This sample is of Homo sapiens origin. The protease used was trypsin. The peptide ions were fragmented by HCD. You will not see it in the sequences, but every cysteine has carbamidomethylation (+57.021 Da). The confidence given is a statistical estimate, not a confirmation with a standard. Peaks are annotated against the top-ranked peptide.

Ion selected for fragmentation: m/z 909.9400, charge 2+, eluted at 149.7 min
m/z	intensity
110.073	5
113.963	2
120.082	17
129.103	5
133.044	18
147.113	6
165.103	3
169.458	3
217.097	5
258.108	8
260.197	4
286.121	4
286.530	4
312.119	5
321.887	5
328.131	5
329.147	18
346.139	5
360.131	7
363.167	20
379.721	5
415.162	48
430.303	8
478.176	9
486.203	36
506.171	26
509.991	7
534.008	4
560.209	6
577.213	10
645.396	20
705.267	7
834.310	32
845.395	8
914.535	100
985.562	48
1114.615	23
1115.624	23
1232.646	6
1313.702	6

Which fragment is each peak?
ion	m/z
y1 +K	147.11
y2 +L	260.20
y4 +GL	430.30
y6 +SQ	645.40
y9 +PTA	914.54
y10 +A	985.56
y11 +E	1114.62
y13 +AQ	1313.70
b3 +[-17.0265]-QSF	346.14
b4 +C	506.17
b5 +A	577.21
b6 +Q	705.27
b7 +E	834.31
y1-H2O	129.10
b3-H2O	328.13
a4	478.18
int(QE)	258.11
int(AQE)	329.15
int(CAQ)	360.13
Imm-F	120.08
Imm-C(cam)	133.04
y11 isotope	1115.62

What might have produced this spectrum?
[-17.0265]-QSFCAQEAPTASQGLLK [0.99]

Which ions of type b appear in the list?
b3, b4, b5, b6 and b7.

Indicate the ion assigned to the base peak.
The identity of the m/z 914.535 peak is y9: the last 9 residues (PTASQGLLK), charge 1+.